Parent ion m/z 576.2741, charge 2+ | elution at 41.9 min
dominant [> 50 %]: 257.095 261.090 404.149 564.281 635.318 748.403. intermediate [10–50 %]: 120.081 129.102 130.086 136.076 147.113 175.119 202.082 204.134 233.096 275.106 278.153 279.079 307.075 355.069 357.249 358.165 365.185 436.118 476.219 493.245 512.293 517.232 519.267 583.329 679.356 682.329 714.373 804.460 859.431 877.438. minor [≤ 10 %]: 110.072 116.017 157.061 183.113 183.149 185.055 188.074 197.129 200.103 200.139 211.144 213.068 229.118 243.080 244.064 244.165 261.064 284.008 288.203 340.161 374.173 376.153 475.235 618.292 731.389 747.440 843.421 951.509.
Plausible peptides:
1) [Acetyl]-TMELAAQSMK | almost certain
Modified residues: acetylation on the N-terminus
Formula: C47H82N12O17S2
Calculated monoisotopic mass: 1150.5362 Da
Bond coverage: 8 of 9
Protein: Charged multivesicular body protein 4a (CHMP4A, Q9BY43)
Location: 105-114
Precursor neutral mass: 1150.534 Da
Stretches of unproven order: T1-M2
Marked peaks: 147.113 y1 | 278.153 y2 | 365.185 y3 | 493.245 y4 | 564.281 y5 | 635.318 y6 | 748.403 y7 | 877.438 y8 | 275.106 b2 | 404.149 b3 | 517.232 b4 | 129.102 y1-H2O | 130.086 y1-NH3 | 475.235 y4-H2O | 476.219 y4-NH3 | 618.292 y6-NH3 | 859.431 y8-H2O | 257.095 b2-H2O | 376.153 a3 | 200.103 internal AQ | 233.096 internal ME-CO | 243.080 internal ME-H2O | 261.090 internal ME | 374.173 internal MEL

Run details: Sample organism: Homo sapiens. Protease used: trypsin. Fragmentation by HCD.